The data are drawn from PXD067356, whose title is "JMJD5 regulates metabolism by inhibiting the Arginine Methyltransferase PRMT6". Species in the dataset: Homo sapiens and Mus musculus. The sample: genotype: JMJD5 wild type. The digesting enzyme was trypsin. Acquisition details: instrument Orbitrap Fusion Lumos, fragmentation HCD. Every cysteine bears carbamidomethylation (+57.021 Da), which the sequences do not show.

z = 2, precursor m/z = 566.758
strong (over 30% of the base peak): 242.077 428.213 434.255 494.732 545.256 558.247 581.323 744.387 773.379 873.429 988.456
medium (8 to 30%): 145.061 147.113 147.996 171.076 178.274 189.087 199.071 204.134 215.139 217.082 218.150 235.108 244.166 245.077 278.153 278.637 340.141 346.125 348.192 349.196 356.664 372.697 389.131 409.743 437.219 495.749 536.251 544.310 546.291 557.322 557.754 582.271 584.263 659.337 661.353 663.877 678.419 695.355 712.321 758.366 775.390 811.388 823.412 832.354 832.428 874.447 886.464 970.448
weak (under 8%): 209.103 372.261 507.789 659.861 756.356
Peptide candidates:
1. [Carbamyl]-TDEYFRMK, fairly confident, 90%
Modified residues: carbamylation on the N-terminus | Monoisotopic mass: 1131.5019 Da | Observed mass: 1131.501 Da
Assigned peaks: 145.061: b1; 147.113: y1; 217.082: int(DE-CO); 242.077: b2-H2O; 245.077: int(DE); 278.153: y2; 372.697: y5(2+); 389.131: b3; 428.213: y6-H2O(2+); 434.255: y3; 437.219: y6(2+); 494.732: y7(2+); 557.754: precursor-H2O(2+); 558.247: precursor-NH3(2+); 581.323: y4; 744.387: y5; 873.429: y6; 970.448: y7-H2O; 988.456: y7